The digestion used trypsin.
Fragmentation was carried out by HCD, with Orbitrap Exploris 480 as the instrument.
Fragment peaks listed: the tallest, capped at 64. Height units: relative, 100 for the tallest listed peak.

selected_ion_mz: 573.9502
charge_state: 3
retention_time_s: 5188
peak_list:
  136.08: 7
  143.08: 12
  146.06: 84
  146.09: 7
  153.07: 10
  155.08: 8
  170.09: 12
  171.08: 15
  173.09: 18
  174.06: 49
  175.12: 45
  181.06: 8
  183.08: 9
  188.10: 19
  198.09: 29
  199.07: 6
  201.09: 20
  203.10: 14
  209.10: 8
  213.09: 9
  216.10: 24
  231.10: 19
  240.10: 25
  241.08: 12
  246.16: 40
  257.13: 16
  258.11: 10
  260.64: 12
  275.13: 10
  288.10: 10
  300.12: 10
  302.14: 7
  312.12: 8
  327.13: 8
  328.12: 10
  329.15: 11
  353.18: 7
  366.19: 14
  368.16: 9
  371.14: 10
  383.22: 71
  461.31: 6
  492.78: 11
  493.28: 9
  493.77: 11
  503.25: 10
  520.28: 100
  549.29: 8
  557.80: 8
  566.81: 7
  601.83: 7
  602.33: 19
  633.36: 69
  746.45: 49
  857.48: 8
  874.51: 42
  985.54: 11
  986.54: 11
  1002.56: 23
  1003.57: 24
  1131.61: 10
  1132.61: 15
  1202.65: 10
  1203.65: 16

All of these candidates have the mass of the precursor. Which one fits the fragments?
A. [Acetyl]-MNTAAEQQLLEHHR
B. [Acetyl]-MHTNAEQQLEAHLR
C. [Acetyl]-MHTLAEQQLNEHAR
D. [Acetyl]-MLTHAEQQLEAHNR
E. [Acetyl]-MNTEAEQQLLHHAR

E, which is [Acetyl]-MNTEAEQQLLHHAR.

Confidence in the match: 99%
Identified fragments:
a1	146.06
EA-CO internal	173.09
b1	174.06
y1	175.12
EA-H2O internal	183.08
NT-CO internal	188.10
NT-H2O internal	198.09
EA internal	201.09
TE-CO internal	203.10
HA internal	209.10
TE-H2O internal	213.09
NT internal	216.10
TE internal	231.10
EQ-H2O internal	240.10
y2	246.16
QQ internal	257.13
EQ internal	258.11
y4²⁺	260.64
HH internal	275.13
b2	288.10
TEA internal	302.14
AEQ internal	329.15
y3-NH3	366.19
b3-H2O	371.14
y3	383.22
y8-NH3²⁺	493.28
y8-NH3²⁺ 13C	493.77
y4-NH3	503.25
y4	520.28
y10²⁺	601.83
y5	633.36
y6	746.45
y7-NH3	857.48
y7	874.51
y8-NH3	985.54
y8-NH3 13C	986.54
y8	1002.56
y8 13C	1003.57
y9	1131.61
y10	1202.65